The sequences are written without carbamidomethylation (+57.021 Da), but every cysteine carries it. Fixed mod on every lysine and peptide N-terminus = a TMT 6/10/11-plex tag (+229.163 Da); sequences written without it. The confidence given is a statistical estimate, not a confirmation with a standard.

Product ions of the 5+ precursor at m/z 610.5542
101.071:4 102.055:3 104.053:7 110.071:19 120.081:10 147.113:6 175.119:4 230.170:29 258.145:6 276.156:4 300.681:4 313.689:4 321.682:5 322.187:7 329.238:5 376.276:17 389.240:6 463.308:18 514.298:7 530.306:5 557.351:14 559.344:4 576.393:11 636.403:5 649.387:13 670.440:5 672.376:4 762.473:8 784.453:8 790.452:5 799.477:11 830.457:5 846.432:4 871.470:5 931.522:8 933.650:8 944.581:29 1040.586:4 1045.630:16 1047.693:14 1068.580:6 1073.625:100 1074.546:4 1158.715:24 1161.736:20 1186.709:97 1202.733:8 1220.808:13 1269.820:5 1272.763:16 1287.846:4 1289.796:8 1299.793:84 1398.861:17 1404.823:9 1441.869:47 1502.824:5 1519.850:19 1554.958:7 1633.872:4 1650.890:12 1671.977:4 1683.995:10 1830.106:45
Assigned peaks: [(101.071, "imm Q"), (102.055, "imm E"), (104.053, "imm M"), (230.170, "whole tag"), (376.276, "y1"), (463.308, "y2"), (576.393, "y3"), (871.470, "b11-H2O++"), (933.650, "y4"), (944.581, "b4"), (1045.630, "a5"), (1047.693, "y5"), (1073.625, "b5"), (1158.715, "a6"), (1161.736, "y6"), (1186.709, "b6"), (1272.763, "y7-NH3"), (1289.796, "y7"), (1299.793, "b7"), (1398.861, "b8"), (1404.823, "y8"), (1502.824, "y9-NH3"), (1519.850, "y9"), (1633.872, "y10-NH3"), (1650.890, "y10")]
Matches: {"KLEDEILVMDDQNNKLSK": "99%"}
Precursor error: -0.1 ppm; Share of listed intensity explained: 63%; Bonds covered: 14 of 17; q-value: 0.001; Species: Homo sapiens

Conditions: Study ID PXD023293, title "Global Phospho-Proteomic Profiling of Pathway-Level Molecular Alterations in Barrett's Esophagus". The sample analysed here came from Homo sapiens. Sample details: material: esophageal biopsy; multiplexed: Barrett's esophagus, paired adjacent normal and non-Barrett's control biopsies. Protease: trypsin. Instrument for these spectra: Q Exactive HF-X. Fragment m/z values are singly charged equivalents where a charge could be assigned, and as recorded otherwise.